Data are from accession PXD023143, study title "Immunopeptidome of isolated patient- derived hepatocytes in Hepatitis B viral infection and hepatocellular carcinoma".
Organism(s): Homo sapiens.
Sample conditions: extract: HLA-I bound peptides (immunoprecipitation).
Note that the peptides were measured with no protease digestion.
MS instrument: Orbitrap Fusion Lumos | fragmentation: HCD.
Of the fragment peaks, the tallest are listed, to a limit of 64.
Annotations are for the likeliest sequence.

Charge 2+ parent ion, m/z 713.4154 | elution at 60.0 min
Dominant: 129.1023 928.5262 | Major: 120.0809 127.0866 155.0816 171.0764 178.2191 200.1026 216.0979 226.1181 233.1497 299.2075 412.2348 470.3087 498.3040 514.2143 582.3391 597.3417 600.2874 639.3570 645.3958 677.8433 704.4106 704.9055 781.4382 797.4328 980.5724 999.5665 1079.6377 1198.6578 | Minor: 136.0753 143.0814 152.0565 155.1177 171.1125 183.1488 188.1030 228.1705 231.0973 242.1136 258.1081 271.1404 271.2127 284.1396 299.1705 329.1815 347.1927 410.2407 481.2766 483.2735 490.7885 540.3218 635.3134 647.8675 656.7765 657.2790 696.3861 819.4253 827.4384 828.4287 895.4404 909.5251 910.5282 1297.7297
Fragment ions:
y2	233.1497
y3	347.1927
y6	645.3958
y8	928.5262
y9	999.5665
y11	1198.6578
y12	1297.7297
b2	228.1705
b3	299.2075
b5	498.3040
b7	781.4382
b8	909.5251
b9	980.5724
b9(2+)	490.7885
b10	1079.6377
b10(2+)	540.3218
b11(2+)	597.3417
b12(2+)	647.8675
y3-H2O	329.1815
b4-NH3	410.2407
b5-NH3	481.2766
b12-NH3(2+)	639.3570
a3	271.2127
a5	470.3087
prec-H2O(2+)	704.4106
prec-NH3(2+)	704.9055
internal VA	171.1125
internal NT-CO	188.1030
internal AQ	200.1026
internal NT	216.0979
internal AQA	271.1404
internal PW	284.1396
internal VAQ	299.1705
internal PWK	412.2348
internal APWK	483.2735
internal PWKAV	582.3391
internal PWKAVN	696.3861
b8 iso1	910.5282
Candidate sequences:
1) KVAQAPWKAVNTL | high
Calculated monoisotopic mass: 1424.8140 Da; Bonds covered: 11 of 12; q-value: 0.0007; Source protein: Carbamoyl-phosphate synthase [ammonia], mitochondrial (CPS1, P31327); Protein's organism: Homo sapiens; Residues the ladder does not order: P6-W7